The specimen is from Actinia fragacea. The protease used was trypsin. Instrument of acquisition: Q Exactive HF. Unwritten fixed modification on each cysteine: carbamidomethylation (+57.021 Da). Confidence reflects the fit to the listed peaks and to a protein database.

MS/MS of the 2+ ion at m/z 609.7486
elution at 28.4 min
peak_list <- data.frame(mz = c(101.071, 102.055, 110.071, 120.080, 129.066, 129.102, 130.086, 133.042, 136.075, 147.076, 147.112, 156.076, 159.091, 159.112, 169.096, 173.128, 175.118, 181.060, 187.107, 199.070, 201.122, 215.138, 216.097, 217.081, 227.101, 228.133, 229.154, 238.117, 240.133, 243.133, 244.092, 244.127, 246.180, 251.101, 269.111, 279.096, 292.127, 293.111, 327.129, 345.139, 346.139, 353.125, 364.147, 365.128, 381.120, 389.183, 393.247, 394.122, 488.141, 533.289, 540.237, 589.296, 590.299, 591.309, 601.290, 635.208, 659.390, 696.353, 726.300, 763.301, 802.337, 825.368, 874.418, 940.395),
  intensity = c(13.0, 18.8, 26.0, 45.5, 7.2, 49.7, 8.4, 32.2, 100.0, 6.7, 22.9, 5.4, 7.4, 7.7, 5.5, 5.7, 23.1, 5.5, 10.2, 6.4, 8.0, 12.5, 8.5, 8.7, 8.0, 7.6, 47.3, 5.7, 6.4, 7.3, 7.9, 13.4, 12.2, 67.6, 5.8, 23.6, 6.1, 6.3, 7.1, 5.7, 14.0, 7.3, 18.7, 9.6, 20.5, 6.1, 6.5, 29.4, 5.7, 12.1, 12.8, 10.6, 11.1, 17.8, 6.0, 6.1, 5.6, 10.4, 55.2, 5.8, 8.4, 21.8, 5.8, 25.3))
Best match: DYDVGESYDR
Estimated probability: 99%
Molecular formula: C51H71N13O22 | Calculated mass: 1217.4837 Da | Precursor error: -0.8 ppm | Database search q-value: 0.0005 | Residues whose order the peaks leave open: D1-Y2, G5-E6, S7-D9
Fragment ions: 102.055: Imm-E, 136.075: Imm-Y, 175.118: y1, 251.101: a2, 279.096: b2, 394.122: b3, 540.237: y4, 726.300: y6, 825.368: y7, 940.395: y8